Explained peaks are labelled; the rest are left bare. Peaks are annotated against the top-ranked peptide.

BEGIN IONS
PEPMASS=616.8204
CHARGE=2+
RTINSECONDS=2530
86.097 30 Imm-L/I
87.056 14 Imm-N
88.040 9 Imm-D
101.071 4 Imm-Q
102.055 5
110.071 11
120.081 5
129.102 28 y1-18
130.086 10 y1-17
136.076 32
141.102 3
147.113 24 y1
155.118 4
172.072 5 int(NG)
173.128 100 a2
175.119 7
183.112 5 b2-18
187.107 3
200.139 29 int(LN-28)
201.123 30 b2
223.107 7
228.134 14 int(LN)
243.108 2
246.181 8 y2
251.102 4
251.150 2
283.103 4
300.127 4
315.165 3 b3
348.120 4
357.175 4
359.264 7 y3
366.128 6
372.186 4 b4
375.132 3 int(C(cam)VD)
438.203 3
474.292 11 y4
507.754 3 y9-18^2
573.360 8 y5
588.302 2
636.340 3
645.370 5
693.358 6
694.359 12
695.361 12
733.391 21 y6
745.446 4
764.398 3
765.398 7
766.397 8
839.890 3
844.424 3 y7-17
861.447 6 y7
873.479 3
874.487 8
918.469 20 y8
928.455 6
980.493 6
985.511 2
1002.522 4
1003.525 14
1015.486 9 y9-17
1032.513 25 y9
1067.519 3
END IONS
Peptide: SLNGQC(cam)VDLVK
Confidence in the match: 99%
Close rivals: none found
PTMs: carbamidomethylation on C6
Monoisotopic mass: 1231.6231 Da
Precursor mass error: +2.6 ppm
Share of listed intensity explained: 66%
From protein: Uncharacterized protein (100119722, A0A7M7G8H0)
Observed mass: 1231.626 Da

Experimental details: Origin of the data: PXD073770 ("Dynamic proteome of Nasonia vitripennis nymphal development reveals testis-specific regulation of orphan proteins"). Taxon: Nasonia vitripennis. Digestion: trypsin. Tandem mass spectra were obtained on Q Exactive HF.